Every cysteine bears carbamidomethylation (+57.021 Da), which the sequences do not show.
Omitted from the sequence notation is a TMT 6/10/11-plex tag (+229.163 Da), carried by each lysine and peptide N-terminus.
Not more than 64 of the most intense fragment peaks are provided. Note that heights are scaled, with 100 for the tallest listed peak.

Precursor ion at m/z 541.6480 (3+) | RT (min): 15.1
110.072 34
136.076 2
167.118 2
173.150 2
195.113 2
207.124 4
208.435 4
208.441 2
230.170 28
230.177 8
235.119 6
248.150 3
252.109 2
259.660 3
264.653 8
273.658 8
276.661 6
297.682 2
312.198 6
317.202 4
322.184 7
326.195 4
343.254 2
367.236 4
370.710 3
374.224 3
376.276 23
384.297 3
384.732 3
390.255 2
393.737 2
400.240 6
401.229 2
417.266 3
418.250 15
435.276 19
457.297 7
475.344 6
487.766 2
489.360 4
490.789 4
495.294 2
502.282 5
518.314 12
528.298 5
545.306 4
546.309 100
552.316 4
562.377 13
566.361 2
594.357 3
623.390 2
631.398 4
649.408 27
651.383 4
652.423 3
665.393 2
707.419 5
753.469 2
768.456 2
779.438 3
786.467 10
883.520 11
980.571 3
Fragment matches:
376.276 → y1 +K
475.344 → y2 +V
562.377 → y3 +S
649.408 → y4 +S
786.467 → y5 +H
393.737 → y5(2+)
883.520 → y6 +P
980.571 → y7 +P
490.789 → y7(2+)
317.202 → b1 +S
418.250 → b2 +T
546.309 → b3 +Q
487.766 → b7(2+)
631.398 → y4-H2O
768.456 → y5-H2O
384.732 → y5-H2O(2+)
400.240 → b2-H2O
528.298 → b3-H2O
390.255 → a2
518.314 → a3
167.118 → PP-CO internal
195.113 → PP internal
207.124 → PH-CO internal
235.119 → PH internal
110.072 → H immonium
230.170 → intact tag
Putative IDs:
1. STQPPPHSSVK (confidence 99%)
Mods: only the fixed ones
Elemental formula: C66[13C]8H121N17[15N]2O21
Calculated monoisotopic mass: 1621.9194 Da
Error: +1.7 ppm
Share of listed intensity explained: 68%
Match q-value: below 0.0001
Protein's organism: Homo sapiens
Neutral mass: 1621.922 Da
Residues the ladder does not order: none

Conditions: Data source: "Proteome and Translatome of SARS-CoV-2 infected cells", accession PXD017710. The biological source of the sample is Homo sapiens. Sample conditions: run type: fraction series; material: cells; fraction: 7. Peptides were generated by digestion with trypsin. Acquisition details: instrument Q Exactive HF, fragmentation HCD.